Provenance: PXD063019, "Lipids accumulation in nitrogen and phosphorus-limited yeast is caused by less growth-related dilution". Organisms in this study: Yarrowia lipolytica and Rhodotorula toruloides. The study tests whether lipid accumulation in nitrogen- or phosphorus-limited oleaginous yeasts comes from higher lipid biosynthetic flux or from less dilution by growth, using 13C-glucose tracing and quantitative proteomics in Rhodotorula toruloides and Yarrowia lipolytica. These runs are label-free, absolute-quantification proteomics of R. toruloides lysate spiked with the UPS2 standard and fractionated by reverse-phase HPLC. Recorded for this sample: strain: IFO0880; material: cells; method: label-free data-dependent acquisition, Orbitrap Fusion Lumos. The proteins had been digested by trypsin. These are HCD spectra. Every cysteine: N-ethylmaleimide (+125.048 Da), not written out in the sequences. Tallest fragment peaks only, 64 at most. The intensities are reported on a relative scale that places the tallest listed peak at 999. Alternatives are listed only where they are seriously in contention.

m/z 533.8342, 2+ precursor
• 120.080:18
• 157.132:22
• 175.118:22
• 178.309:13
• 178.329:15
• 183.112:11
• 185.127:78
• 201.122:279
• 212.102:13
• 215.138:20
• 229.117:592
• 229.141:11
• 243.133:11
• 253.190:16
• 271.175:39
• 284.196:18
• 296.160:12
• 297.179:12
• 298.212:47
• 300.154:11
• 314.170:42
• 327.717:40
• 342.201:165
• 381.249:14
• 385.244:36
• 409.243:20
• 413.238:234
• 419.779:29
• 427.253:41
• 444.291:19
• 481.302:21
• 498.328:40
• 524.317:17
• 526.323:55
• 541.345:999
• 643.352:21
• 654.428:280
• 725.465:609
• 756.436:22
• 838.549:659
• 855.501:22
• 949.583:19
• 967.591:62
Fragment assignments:
int. IA-CO	157.132
y(1)	175.118
int. IA	185.127
a(2)	201.122
int. EI-CO	215.138
b(2)	229.117
int. EI	243.133
y(5)^2+	271.175
int. EIA-H2O	296.160
int. IAL	298.212
int. EIA	314.170
y(6)^2+	327.717
b(3)	342.201
int. LPGL	381.249
a(4)	385.244
b(4)	413.238
y(8)^2+	419.779
int. EIAL	427.253
y(4)	444.291
a(5)	498.328
y(5)-NH3	524.317
b(5)	526.323
y(5)	541.345
y(6)	654.428
y(7)	725.465
y(8)	838.549
y(9)-H2O	949.583
y(9)	967.591
Peptide call: VEIALPGLVR (secure)
Mods: none | Intensity explained: 95% | Bond coverage: 7 of 9 | Species: Rhodotorula toruloides | Residues the ladder does not order: G7-V9